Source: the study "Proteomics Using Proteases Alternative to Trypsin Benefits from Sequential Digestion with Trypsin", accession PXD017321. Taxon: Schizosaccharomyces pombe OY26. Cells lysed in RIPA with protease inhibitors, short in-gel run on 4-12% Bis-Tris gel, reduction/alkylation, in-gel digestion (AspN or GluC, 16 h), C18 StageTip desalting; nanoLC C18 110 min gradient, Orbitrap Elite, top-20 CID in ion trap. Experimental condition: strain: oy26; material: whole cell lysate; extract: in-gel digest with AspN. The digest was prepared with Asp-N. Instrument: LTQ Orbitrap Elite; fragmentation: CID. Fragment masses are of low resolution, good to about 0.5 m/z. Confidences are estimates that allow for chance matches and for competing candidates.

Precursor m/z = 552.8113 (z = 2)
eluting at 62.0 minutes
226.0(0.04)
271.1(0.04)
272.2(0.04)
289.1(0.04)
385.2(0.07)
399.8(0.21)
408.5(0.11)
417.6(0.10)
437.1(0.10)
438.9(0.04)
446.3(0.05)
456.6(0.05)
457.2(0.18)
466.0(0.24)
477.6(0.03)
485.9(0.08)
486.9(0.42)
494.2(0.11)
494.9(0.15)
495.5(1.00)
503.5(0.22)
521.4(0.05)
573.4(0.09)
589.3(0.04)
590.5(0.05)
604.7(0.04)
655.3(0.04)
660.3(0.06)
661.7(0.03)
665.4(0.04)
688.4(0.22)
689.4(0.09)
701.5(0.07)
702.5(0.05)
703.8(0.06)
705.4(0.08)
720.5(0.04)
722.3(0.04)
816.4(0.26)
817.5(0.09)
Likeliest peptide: DLRFGVKNGV
ID confidence: secure
Also possible: n/a
Modified residues: none; Molecular formula: C49H81N15O14; Share of listed intensity explained: 47%; Backbone bonds with an ion: 8 of 9; Observed mass: 1103.608 Da
Peak assignments: y3-18 271.1 | y3 289.1 | b3 385.2 | y8(2+) 438.9 | b8(2+) 466.0 | y9(2+) 495.5 | y6 573.4 | b5 589.3 | b6 688.4 | b6 iso1 689.4 | y7 720.5 | b7 816.4 | b7 iso1 817.5